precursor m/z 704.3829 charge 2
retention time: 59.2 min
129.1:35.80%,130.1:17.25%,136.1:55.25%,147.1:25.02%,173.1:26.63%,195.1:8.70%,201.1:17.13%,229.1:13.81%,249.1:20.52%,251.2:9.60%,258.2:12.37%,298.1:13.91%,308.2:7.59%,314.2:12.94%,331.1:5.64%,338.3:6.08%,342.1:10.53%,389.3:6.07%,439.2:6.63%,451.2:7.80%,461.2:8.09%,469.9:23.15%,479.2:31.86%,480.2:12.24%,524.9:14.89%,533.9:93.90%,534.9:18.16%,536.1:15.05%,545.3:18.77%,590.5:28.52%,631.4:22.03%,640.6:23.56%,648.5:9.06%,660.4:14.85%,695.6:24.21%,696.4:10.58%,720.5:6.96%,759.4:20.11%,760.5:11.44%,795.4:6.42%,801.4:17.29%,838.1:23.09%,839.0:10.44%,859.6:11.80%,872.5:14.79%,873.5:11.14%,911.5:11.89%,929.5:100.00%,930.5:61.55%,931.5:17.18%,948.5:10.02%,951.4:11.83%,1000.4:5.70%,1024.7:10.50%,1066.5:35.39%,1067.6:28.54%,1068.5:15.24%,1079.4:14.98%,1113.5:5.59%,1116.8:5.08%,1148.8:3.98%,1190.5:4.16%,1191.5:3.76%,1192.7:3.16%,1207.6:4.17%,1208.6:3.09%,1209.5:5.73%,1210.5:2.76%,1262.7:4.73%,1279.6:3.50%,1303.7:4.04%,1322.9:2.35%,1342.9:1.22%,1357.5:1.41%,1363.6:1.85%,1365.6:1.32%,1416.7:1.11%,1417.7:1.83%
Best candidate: [+42.0106]-ADIHGLVDRLEK
Chance of being right: 99%
Elemental formula: C61H102N18O20
Precursor mass error: -0.4 ppm
Bonds covered: 9 of 11
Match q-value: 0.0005
Measured neutral mass: 1406.751 Da
Fragment matches: y1-H2O = 129.1, y1 = 147.1, a2 = 201.1, b2 = 229.1, y2-H2O = 258.2, a3 = 314.2, b3 = 342.1, y3 = 389.3, a4 = 451.2, b4-H2O = 461.2, b4 = 479.2, b4 isotope = 480.2, y9-H2O²⁺ = 524.9, y9²⁺ = 533.9, b5 = 536.1, y4 = 545.3, y10²⁺ = 590.5, b11²⁺ or b6-H2O = 631.4, y5 = 660.4, precursor-H2O²⁺ = 695.6, y6 = 759.4, y6 isotope = 760.5, y7 = 872.5, y8-H2O = 911.5, y8 = 929.5, y8 isotope = 930.5, y9 = 1066.5, y9 isotope = 1067.6

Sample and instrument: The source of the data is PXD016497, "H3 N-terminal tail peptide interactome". Sample origin: Xenopus laevis. Experimental condition: material: egg extract; extract: biotinylated H3.3 N-terminal tail peptide pull-down, streptavidin beads. Enzymatic digestion was performed using trypsin. Acquired on Orbitrap Fusion with HCD. Fragments were measured at unit resolution, so match them within 0.5 m/z.